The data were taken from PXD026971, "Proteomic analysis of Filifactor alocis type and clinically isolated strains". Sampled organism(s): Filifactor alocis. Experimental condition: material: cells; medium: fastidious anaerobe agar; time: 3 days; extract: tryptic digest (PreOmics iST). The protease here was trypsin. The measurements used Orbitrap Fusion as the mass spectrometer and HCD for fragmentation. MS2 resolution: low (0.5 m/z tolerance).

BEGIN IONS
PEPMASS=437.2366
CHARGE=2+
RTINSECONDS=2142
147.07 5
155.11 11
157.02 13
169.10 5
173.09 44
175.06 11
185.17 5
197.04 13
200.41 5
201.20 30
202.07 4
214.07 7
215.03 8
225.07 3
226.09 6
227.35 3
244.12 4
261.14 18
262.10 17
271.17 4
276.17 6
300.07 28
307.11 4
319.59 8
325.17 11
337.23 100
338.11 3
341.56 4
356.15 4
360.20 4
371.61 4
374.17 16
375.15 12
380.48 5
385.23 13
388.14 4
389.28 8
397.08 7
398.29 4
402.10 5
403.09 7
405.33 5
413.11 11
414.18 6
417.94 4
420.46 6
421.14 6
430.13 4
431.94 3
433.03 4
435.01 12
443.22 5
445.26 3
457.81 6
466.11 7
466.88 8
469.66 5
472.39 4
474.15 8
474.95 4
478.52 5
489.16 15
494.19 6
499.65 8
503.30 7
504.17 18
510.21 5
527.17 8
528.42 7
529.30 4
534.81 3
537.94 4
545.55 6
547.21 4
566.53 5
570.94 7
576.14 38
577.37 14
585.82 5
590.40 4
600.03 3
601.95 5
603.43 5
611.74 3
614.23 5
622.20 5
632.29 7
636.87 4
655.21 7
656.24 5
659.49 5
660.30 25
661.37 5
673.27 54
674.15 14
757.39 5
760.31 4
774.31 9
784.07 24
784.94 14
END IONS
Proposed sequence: LSPSDINK, 99%
Mods: none
Elemental formula: C37H64N10O14
Error: -1.9 ppm
Source protein: Chaperone protein DnaK (dnaK, D6GR87)
Location: 301-308
Matched peaks: 337.23 -> y6²⁺; 673.27 -> y6; 173.09 -> a2; 576.14 -> y5; 201.20 -> b2; 261.14 -> y2; 374.17 -> y3; 489.16 -> y4; 674.15 -> y6+i; 385.23 -> b4; 147.07 -> y1; 356.15 -> y3-H2O; 760.31 -> y7